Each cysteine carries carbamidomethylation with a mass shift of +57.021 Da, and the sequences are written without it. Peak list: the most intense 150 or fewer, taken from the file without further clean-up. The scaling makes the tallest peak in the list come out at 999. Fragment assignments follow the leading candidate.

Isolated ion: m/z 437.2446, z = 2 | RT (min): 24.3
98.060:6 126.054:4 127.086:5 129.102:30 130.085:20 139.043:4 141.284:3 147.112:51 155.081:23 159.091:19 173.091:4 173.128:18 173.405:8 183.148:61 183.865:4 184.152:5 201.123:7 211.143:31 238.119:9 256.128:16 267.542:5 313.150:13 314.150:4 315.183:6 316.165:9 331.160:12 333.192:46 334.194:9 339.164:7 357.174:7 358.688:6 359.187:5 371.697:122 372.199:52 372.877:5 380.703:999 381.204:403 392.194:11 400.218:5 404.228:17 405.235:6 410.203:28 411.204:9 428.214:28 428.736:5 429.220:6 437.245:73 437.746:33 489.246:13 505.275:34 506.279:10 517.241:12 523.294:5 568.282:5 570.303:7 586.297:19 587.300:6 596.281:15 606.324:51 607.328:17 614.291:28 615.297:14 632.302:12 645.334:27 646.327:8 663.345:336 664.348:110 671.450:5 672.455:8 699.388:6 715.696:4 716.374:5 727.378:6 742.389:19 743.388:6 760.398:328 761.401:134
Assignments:
int. PG-CO 127.086
y1-H2O 129.102
y1-NH3 130.085
y1 147.112
int. PG 155.081
W immonium 159.091
int. TA 173.091
a2 183.148
a2 iso1 184.152
b2 211.143
int. PGT-H2O 238.119
int. PGT 256.128
y2-H2O 315.183
y2-NH3 316.165
int. GTTA 331.160
y2 333.192
y2 iso1 334.194
int. PGTT 357.174
y7-H2O++ 371.697
y7-H2O++ iso1 372.199
y7++ 380.703
y7++ iso1 381.204
y3 404.228
y3 iso1 405.235
int. PGTTA 428.214
int. PGTTA iso1 429.220
precursor++ 437.245
precursor++ iso1 437.746
y4 505.275
y4 iso1 506.279
y5 606.324
y5 iso1 607.328
int. PGTTAW 614.291
int. PGTTAW iso1 615.297
y6-H2O 645.334
y6 663.345
y6 iso1 664.348
b7 727.378
y7-H2O 742.389
y7-H2O iso1 743.388
y7 760.398
y7 iso1 761.401
Proposed peptide: LPGTTAWK, confident, 99%
Theoretical neutral mass: 872.4756 Da
Error: -1.1 ppm
Bonds covered: 7 of 7
Precursor neutral mass: 872.475 Da
Order taken from the database: none

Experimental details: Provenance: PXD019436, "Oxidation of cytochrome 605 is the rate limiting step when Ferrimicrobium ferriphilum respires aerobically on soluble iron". Sample origin: Ferrimicrobium acidiphilum DSM 19497. Experimental condition: strain: DSM 19497; material: cells. Digested with trypsin. Instrument: Orbitrap Fusion, HCD.